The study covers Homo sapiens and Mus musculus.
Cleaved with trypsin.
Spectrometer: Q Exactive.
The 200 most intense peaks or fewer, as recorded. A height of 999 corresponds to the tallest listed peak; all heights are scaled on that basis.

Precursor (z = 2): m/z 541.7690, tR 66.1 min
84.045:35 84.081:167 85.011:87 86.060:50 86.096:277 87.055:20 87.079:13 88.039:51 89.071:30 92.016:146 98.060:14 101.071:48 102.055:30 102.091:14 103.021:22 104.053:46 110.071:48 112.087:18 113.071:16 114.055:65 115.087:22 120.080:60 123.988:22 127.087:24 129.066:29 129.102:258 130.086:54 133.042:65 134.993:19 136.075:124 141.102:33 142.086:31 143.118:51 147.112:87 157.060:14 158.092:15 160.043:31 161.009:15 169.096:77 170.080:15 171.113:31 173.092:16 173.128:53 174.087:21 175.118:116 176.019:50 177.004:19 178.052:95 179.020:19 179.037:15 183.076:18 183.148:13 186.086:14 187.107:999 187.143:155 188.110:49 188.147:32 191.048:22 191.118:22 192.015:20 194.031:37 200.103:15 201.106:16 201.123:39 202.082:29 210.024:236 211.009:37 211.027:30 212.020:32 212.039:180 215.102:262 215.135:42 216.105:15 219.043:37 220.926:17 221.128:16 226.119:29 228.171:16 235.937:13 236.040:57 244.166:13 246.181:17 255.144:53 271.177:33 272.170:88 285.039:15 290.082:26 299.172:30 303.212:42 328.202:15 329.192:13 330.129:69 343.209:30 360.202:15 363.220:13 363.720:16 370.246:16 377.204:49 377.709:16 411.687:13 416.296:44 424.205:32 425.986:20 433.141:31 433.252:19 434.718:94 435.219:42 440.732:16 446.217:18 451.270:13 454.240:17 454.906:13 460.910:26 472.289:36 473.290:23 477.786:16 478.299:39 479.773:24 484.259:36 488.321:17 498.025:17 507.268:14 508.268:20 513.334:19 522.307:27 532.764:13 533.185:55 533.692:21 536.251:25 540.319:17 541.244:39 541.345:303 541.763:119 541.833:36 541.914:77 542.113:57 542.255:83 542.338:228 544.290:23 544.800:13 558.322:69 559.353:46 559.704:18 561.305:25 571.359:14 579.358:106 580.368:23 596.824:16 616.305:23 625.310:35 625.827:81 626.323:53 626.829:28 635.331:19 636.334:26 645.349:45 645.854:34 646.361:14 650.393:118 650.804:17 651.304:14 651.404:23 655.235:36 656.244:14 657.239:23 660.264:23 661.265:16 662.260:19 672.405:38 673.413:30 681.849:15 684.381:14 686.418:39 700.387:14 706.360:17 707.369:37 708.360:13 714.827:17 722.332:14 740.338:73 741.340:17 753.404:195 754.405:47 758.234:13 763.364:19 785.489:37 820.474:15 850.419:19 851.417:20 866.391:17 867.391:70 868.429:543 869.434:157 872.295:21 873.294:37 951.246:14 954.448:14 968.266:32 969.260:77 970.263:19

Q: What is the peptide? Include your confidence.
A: DVDCAYLRK, 99%

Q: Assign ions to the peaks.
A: 187.107 is a2+; 868.429 is y7+; 86.096 is L/I immonium; 215.102 is b2+; 129.102 is y1-H2O+; 753.404 is y6+; 84.081 is K-NH3 immonium; 869.434 is y7+ isotope; 136.075 is Y immonium; 541.763 is p++; 650.393 is y5+; 579.358 is y4+; 434.718 is y7++; 147.112 is y1+; 330.129 is b3+; 130.086 is y1-NH3+; 88.039 is a1+; 188.110 is a2+ isotope; 377.204 is y6++; 754.405 is y6+ isotope; 416.296 is y3+; 435.219 is y7++ isotope; 303.212 is y2+; 219.043 is int(DC); 433.141 is b4+; 191.048 is int(DC-CO); 851.417 is y7-H2O+ isotope; 850.419 is y7-H2O+; 433.252 is int(YLR); 112.087 is R-NH3 immonium; 377.709 is y6++ isotope; 216.105 is b2+ isotope; 532.764 is p-H2O++

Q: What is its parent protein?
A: Keratin, type II cuticular Hb3 (KRT83, P78385, Homo sapiens), residues 219 to 227; it is shared, with other genes numbering 9.

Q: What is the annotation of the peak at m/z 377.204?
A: The signal at m/z 377.204 is annotated y6++: the last 6 residues (CAYLRK), charge 2+.